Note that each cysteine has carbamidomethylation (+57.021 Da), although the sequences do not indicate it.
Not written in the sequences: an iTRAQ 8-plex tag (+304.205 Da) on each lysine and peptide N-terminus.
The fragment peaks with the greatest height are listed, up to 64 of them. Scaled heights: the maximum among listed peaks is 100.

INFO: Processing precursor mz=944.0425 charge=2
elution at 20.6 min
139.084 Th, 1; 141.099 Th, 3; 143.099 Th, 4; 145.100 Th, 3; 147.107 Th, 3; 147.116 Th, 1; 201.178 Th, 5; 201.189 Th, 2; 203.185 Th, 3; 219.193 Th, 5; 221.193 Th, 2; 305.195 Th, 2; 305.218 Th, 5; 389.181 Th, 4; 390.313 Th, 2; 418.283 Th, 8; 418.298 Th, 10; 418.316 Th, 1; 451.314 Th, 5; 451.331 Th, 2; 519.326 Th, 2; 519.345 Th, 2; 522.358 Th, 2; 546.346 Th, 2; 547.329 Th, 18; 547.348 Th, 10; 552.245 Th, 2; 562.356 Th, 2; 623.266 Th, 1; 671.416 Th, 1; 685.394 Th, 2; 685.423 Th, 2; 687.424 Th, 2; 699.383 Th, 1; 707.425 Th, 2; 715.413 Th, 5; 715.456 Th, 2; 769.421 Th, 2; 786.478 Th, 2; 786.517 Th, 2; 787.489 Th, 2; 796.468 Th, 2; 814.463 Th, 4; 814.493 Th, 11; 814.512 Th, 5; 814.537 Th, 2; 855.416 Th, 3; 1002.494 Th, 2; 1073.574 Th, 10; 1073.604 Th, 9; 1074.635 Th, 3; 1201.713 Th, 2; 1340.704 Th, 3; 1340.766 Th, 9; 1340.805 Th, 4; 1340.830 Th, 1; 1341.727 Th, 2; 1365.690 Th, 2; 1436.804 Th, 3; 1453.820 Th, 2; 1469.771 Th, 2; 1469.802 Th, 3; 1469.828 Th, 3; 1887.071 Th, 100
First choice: IEPAVPYQYAK
P(correct): 99%
Formula: C75[13C]14H139N19[15N]2O23
Calculated mass: 1886.0763 Da
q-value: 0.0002
Precursor neutral mass: 1886.070 Da
Residues the ladder does not order: P3-V5, P6-Y7
Labelled peaks: b5 = 814.493 | b1 = 418.298 | b2 = 547.348 | y6 = 1073.604 | y9 = 1340.766 | y1 = 451.314 | y10 = 1469.802 | b7 = 1074.635 | b10 = 1436.804 | a2 = 519.345 | int. PYQY = 552.245 | y3 = 685.423 | y2 = 522.358 | y4-NH3 = 796.468

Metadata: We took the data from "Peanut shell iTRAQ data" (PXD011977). The sample analysed here came from Arachis hypogaea. Recorded for this sample: run type: fraction series; material: shell; extract: high-pH reversed-phase peptide fraction; itraq channels: mixed treatment conditions. Peptides were generated by digestion with trypsin. Measured on TripleTOF 5600.